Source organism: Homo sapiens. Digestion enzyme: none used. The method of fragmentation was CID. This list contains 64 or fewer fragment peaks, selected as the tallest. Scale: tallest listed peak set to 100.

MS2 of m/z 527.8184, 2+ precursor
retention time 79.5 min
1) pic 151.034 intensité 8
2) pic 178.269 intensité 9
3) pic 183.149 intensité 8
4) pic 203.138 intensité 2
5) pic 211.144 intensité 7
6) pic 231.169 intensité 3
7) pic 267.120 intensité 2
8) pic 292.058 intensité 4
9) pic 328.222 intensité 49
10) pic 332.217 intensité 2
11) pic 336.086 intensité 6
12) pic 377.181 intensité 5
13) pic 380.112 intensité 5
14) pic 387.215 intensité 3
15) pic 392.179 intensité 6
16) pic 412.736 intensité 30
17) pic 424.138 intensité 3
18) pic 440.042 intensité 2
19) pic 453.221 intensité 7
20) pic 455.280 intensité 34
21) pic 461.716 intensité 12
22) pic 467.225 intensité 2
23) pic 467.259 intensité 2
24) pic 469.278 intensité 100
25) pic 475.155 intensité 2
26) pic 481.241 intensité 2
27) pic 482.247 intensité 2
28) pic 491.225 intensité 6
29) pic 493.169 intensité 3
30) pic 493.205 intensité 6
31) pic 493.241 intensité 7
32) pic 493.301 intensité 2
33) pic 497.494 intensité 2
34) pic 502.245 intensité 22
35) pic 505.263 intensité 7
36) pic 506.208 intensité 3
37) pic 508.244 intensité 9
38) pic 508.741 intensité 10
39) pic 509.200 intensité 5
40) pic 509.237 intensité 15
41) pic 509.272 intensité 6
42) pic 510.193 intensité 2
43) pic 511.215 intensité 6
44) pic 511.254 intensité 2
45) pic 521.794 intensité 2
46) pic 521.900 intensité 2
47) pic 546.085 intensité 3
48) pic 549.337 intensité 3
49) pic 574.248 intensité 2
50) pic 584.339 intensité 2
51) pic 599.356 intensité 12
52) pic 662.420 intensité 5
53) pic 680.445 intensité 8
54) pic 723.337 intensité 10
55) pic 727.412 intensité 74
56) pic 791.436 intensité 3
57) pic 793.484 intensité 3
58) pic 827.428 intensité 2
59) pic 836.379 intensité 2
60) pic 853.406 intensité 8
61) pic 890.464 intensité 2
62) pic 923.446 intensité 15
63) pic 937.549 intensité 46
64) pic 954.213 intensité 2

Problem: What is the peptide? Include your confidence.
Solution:
* IPLFQQPLV	0.99

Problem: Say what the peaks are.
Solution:
a2+	183.149
b2+	211.144
y2+	231.169
y3+	328.222
internal QQPL	467.259
y5+	584.339
b5+	599.356
b6+	727.412
b8+	937.549

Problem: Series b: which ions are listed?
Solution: b2, b5, b6 and b8.

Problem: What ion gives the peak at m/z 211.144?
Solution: Ion: b2+. m/z: 211.144. Corresponds to the first 2 residues (IP), charge 1+.

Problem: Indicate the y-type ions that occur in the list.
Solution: y2, y3 and y5.

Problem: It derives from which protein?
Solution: TBC1 domain family member 22B (TBC1D22B, Q9NU19), residues 279 to 287.